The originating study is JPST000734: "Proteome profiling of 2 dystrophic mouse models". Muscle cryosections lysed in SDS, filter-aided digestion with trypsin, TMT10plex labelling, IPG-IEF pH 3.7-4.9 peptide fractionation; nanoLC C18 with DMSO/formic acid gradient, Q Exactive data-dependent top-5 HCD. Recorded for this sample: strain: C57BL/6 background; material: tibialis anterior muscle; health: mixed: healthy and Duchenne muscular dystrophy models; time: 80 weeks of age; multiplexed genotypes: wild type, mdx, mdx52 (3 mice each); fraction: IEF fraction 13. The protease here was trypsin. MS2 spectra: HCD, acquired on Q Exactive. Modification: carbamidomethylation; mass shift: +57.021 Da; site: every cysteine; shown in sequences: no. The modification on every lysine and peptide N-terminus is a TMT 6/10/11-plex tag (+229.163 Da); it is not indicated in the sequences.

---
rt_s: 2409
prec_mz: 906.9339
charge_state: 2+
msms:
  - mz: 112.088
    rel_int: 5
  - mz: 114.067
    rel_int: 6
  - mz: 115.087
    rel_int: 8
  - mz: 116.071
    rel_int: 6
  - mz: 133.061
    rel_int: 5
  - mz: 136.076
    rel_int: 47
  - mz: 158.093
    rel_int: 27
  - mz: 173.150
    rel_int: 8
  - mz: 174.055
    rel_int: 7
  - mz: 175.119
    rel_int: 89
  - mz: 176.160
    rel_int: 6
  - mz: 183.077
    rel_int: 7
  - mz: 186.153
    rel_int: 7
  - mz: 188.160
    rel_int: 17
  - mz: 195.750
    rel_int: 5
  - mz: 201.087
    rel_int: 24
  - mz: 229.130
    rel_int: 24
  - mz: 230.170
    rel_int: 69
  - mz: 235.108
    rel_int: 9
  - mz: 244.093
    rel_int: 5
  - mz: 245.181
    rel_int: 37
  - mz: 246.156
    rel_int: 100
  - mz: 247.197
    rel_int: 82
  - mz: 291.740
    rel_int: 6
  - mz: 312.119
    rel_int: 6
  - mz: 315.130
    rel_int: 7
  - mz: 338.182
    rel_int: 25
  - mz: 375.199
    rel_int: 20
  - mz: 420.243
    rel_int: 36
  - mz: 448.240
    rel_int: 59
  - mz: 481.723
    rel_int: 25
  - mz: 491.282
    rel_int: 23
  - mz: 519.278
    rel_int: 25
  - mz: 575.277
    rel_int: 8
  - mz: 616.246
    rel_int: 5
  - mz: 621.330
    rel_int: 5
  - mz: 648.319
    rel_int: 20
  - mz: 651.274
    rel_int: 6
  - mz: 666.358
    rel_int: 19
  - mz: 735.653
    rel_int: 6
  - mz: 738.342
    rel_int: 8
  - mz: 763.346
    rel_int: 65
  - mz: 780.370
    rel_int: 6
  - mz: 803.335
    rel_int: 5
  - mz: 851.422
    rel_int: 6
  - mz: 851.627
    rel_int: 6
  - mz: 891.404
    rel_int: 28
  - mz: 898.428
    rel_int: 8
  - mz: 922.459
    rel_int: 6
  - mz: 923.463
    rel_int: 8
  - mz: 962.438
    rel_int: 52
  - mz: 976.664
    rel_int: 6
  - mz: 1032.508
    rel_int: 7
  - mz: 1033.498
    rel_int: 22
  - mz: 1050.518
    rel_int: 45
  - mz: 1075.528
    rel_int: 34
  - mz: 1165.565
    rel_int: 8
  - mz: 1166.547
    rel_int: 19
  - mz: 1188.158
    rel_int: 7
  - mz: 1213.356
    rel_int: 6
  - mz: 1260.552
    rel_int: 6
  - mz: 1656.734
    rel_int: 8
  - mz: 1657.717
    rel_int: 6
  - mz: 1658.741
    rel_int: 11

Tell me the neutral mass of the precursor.
1811.853 Da, which is the difference m/z − 1.00728 multiplied by 2.

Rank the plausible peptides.
W(+31.99)AEDQALYAEEAR, probability 0.90

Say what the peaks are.
* 112.088 = imm(R-NH3)
* 136.076 = imm(Y)
* 158.093 = y1-NH3
* 175.119 = y1
* 183.077 = internal AE-H2O
* 201.087 = internal AE
* 229.130 = y2-NH3
* 230.170 = whole tag
* 235.108 = internal YA
* 244.093 = internal DQ
* 246.156 = y2
* 315.130 = internal DQA
* 375.199 = y3
* 420.243 = a1
* 448.240 = b1
* 491.282 = a2
* 519.278 = b2
* 575.277 = y5
* 648.319 = b3
* 738.342 = y6
* 763.346 = b4
* 851.422 = y7
* 891.404 = b5
* 898.428 = precursor-NH3++
* 922.459 = y8
* 962.438 = b6
* 1032.508 = y9-H2O
* 1033.498 = y9-NH3
* 1050.518 = y9
* 1075.528 = b7
* 1165.565 = y10

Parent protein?
Synemin (Synm, Q70IV5), residues 53 to 65.